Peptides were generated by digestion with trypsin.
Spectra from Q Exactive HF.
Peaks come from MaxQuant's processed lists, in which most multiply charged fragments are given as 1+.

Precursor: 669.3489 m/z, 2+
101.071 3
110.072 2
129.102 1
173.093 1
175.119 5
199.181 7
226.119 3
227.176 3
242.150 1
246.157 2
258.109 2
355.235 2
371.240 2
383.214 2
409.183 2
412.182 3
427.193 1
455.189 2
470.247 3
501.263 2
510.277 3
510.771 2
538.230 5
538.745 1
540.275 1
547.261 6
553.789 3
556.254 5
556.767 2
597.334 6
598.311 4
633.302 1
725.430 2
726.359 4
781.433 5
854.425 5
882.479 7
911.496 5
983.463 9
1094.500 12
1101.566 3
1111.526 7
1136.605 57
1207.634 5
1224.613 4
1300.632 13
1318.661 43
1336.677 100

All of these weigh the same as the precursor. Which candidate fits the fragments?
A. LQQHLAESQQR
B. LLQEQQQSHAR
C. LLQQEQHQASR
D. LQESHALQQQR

The answer is B. The number of matched b and y ions is 3 for A, 12 for B, 8 for C and 3 for D.

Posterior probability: 99%
Matched peaks: 101.071 -> imm Q; 110.072 -> imm H; 175.119 -> y_1; 199.181 -> a_2; 227.176 -> b_2; 246.157 -> y_2; 355.235 -> b_3; 383.214 -> y_3; 470.247 -> y_4; 547.261 -> y_9-H2O 2+; 598.311 -> y_5; 726.359 -> y_6; 854.425 -> y_7; 983.463 -> y_8; 1094.500 -> y_9-NH3; 1111.526 -> y_9; 1224.613 -> y_10